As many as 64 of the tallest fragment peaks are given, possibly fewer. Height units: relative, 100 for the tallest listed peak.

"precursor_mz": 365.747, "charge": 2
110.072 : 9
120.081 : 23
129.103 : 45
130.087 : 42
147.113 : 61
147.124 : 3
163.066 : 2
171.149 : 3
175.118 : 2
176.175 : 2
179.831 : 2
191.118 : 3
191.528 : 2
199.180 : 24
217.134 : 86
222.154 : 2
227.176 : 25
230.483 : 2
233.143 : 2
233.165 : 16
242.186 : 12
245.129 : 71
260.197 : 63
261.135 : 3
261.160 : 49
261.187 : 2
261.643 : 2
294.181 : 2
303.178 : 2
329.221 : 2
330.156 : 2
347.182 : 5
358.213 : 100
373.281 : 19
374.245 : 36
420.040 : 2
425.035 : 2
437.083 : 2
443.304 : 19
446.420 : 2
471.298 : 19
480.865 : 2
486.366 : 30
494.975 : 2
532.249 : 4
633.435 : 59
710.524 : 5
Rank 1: PFLIIK
Conf.: fairly high
Competing matches: PFLLLK (very low)
Mass alone cannot separate the I and L versions.
Mods: none
Formula: C38H63N7O7
Backbone bonds with an ion: 5 of 5
Order not shown by the fragments: none
Matched peaks (top candidate):
110.072 : 9 none
120.081 : 23 Imm-F
129.103 : 45 y1-H2O
130.087 : 42 y1-NH3
147.113 : 61 y1
147.124 : 3 none
163.066 : 2 none
171.149 : 3 none
175.118 : 2 none
176.175 : 2 none
179.831 : 2 none
191.118 : 3 none
191.528 : 2 none
199.180 : 24 internal-LI-CO
217.134 : 86 a2
222.154 : 2 none
227.176 : 25 internal-LI
230.483 : 2 none
233.143 : 2 none
233.165 : 16 internal-FL-CO
242.186 : 12 y2-H2O
245.129 : 71 b2
260.197 : 63 y2
261.135 : 3 none
261.160 : 49 internal-FL
261.187 : 2 none
261.643 : 2 none
294.181 : 2 none
303.178 : 2 none
329.221 : 2 none
330.156 : 2 none
347.182 : 5 none
358.213 : 100 b3
373.281 : 19 y3
374.245 : 36 internal-FLI
420.040 : 2 none
425.035 : 2 none
437.083 : 2 none
443.304 : 19 a4
446.420 : 2 none
471.298 : 19 b4
480.865 : 2 none
486.366 : 30 y4
494.975 : 2 none
532.249 : 4 none
633.435 : 59 y5
710.524 : 5 none

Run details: Source organism: Homo sapiens. The protein sample was treated with trypsin for digestion. Fragmentation was done with HCD.